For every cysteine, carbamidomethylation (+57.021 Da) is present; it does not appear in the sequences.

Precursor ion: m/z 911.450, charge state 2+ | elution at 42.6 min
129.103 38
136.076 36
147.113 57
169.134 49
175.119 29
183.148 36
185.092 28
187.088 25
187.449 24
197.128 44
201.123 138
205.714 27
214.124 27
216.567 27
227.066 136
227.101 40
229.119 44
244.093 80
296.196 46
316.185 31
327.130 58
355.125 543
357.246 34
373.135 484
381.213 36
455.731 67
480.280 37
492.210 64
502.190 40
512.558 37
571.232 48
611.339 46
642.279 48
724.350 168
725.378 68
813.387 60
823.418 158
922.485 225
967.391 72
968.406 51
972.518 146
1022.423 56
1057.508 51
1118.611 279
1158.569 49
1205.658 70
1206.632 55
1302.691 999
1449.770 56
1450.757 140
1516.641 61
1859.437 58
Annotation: 147.113 y1 +K, 724.350 y6, 823.418 y7 +V, 922.485 y8 +V, 1118.611 y10 +PV, 1302.691 y12 +PS, 1449.770 y13 +F, 725.378 y13^2, 373.135 b3 +EDQ, 129.103 y1-H2O, 227.066 b2-H2O, 355.125 b3-H2O, 502.190 b4-H2O, 169.134 int. PV-CO, 185.092 int. PS, 197.128 int. PV, 201.123 int. VE-CO, 229.119 int. VE, 244.093 int. DQ, 296.196 int. PVV, 381.213 int. PSPV, 480.280 int. PSPVV, 611.339 int. PVVVES
Likeliest peptide: EDQFPSPVVVESDFVK [high]
Modified residues: none
Calculated monoisotopic mass: 1820.8832 Da
Cleavages seen: 7 of 15
Measured neutral mass: 1820.885 Da

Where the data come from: The sample was taken from Homo sapiens. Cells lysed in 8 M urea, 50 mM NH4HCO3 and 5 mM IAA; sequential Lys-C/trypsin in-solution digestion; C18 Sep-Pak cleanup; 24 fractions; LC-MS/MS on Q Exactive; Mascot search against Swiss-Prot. Sample details: run type: fraction series; strain: Hep3B; material: cells; health: hepatocellular carcinoma; method: Q Exactive, data-dependent LC-MS/MS; fraction: fraction 1. Method used for fragmentation: HCD.